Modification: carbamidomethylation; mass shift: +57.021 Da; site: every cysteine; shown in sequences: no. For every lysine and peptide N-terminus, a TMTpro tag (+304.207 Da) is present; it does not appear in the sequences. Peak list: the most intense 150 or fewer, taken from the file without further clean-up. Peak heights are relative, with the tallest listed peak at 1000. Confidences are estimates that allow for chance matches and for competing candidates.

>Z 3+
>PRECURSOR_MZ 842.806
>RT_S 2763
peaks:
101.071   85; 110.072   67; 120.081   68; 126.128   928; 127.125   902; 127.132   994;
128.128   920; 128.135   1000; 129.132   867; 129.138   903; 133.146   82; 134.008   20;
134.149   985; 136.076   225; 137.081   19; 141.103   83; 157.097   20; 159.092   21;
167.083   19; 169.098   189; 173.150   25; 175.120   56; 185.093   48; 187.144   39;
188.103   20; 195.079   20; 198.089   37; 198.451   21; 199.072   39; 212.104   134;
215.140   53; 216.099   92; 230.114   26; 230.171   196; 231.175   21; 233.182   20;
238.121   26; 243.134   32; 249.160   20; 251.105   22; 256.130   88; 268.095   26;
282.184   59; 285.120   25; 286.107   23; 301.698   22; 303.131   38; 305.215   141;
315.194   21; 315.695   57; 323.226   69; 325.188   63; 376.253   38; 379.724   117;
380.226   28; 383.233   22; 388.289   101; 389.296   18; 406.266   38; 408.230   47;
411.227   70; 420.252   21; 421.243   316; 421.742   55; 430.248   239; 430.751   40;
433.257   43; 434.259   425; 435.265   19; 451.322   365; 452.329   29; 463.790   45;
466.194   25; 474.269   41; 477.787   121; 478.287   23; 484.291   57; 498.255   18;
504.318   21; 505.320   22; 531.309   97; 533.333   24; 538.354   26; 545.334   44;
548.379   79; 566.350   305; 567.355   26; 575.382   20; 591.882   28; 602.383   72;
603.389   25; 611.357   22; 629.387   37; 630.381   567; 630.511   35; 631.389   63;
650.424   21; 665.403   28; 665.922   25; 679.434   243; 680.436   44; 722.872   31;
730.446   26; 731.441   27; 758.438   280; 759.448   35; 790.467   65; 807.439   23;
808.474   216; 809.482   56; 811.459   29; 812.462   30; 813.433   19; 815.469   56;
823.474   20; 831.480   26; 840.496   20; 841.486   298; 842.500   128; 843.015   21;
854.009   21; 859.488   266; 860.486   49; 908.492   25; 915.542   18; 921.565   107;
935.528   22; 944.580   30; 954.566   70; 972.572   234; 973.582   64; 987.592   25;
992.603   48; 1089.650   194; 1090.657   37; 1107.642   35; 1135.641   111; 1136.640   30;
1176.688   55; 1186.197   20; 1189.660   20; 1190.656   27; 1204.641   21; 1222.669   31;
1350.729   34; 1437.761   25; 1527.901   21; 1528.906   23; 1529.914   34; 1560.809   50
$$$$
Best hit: EPVQTLYSQSPALELDK
P(correct): 99%
Other candidates: -
Molecular formula: C101[13C]14H186N22[15N]4O36
Calculated monoisotopic mass: 2525.3874 Da
Explained intensity: 79%
Cleavages seen: 16 of 16
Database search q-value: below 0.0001
From protein: Nuclear receptor-binding protein (Nrbp1, Q99J45)
Precursor neutral mass: 2525.396 Da
Annotated peaks:
ion	m/z
y1	451.322
y2	566.350
y3	679.434
y4	808.474
y5	921.565
y6	992.603
y7	1089.650
y7^2	545.334
y8	1176.688
b1	434.259
b2	531.309
b3	630.381
b4	758.438
b5	859.488
b6	972.572
b7	1135.641
b8	1222.669
b9	1350.729
b10	1437.761
y4-18	790.467
b6-18	954.566
a1	406.266
a3	602.383
a4	730.446
a6	944.580
a7	1107.642
int PA-28	141.103
int SP-28	157.097
int SP-18	167.083
int PA	169.098
int SP	185.093
int TL-28	187.144
int SQ-28	188.103
int SQ-18	198.089
int QT-18	212.104
int TL	215.140
int SQ	216.099
int QT	230.114
int SPA-18	238.121
int LE	243.134
int YS	251.105
int SPA	256.130
int PAL	282.184
int SQS-18	285.120
int SQS	303.131
int PVQ	325.188
int PALE	411.227
int YSQS	466.194
immonium Q	101.071
immonium Y	136.076
tag ion	305.215
reporter	126.128
reporter	127.125
reporter	127.132
reporter	128.128
reporter	128.135
reporter	129.132
reporter	129.138
reporter	133.146
reporter	134.149
immonium Y+i	137.081
b1+i	435.265
y1+i	452.329
y2+i	567.355
a3+i	603.389
b3+i	631.389
y3+i	680.436
b4+i	759.448
y4+i	809.482
b5+i	860.486
b6+i	973.582
y7+i	1090.657
b7+i	1136.640

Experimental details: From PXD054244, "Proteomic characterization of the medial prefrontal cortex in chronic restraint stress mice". The sample was taken from Mus musculus. Sample conditions: material: medial prefrontal cortex. The proteins underwent trypsin digestion. MS instrument: Orbitrap Fusion Lumos.